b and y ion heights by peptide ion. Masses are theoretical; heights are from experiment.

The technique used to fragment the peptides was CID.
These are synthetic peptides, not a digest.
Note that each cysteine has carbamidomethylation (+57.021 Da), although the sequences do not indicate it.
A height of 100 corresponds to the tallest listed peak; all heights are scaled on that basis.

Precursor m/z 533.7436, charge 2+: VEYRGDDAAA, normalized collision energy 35
[
[161.092 3.0] (y2+)
[229.118 5.0] (b2+)
[418.183 2.0] (b7++)
[453.701 13.0] (b8++)
[484.209 2.0] (y9++)
[489.220 100.0] (b9++)
[519.205 1.0] (y6+)
[548.283 2.0] (b4+)
[675.306 1.0] (y7+)
[720.331 3.0] (b6+)
[835.358 5.0] (b7+)
[838.369 14.0] (y8+)
[906.395 27.0] (b8+)
[977.432 6.0] (b9+)
]

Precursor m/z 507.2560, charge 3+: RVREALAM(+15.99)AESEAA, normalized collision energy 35
[
[161.092 3.6] (y2+)
[377.167 1.2] (y4+)
[472.261 6.0] (b8++)
[572.301 8.3] (b10++)
[615.817 3.6] (b11++)
[680.338 57.2] (b12++)
[715.856 100.0] (b13++)
]

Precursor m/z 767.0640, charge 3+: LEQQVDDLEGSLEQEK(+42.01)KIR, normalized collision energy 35
[
[243.134 4.0] (b2+)
[371.193 5.0] (b3+)
[486.777 1.0] (y7++)
[499.251 4.0] (b4+)
[586.404 2.0] (y4+)
[598.320 10.0] (b5+)
[615.346 9.0] (y10++)
[679.867 36.0] (y11++)
[713.346 2.0] (b6+)
[736.409 9.0] (y12++)
[793.923 16.0] (y13++)
[843.505 1.0] (y6+)
[851.436 100.0] (y14++)
[900.971 62.0] (y15++)
[965.000 54.0] (y16++)
[1029.029 60.0] (y17++)
[1093.550 6.0] (y18++)
]